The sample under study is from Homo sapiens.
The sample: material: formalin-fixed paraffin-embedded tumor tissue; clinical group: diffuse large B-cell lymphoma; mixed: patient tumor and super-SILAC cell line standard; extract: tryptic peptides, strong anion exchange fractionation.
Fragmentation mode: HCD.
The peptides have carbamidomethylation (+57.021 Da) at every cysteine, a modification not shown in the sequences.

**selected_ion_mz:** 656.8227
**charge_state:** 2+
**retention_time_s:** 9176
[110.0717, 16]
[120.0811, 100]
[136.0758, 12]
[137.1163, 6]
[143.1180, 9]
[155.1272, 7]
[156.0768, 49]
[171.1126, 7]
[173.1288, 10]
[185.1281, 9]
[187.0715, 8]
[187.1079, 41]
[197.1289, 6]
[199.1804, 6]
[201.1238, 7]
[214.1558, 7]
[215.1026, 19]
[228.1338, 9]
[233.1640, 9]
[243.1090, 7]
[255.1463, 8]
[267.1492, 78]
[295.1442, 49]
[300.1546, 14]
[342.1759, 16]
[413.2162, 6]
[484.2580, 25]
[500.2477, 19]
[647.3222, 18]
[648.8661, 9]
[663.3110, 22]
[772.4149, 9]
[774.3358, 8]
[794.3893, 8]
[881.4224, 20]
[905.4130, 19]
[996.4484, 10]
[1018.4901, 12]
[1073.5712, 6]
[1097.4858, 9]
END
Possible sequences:
1. FFLNQYSASVH (prob. 99%)
Mods: none | Calculated monoisotopic mass: 1311.6248 Da | Matched intensity: 66% | Bond coverage: 8 of 10 | Species: Homo sapiens | Neutral mass: 1311.631 Da | Order not fixed by the main ion series: N4-Q5
Explained peaks: 110.0717 is imm. H, 120.0811 is imm. F, 136.0758 is imm. Y, 156.0768 is y1, 187.1079 is internal SV, 228.1338 is internal LN, 243.1090 is internal NQ, 255.1463 is y2, 267.1492 is a2, 295.1442 is b2, 342.1759 is y3, 413.2162 is y4, 500.2477 is y5, 663.3110 is y6, 774.3358 is y7-NH3, 905.4130 is y8, 1018.4901 is y9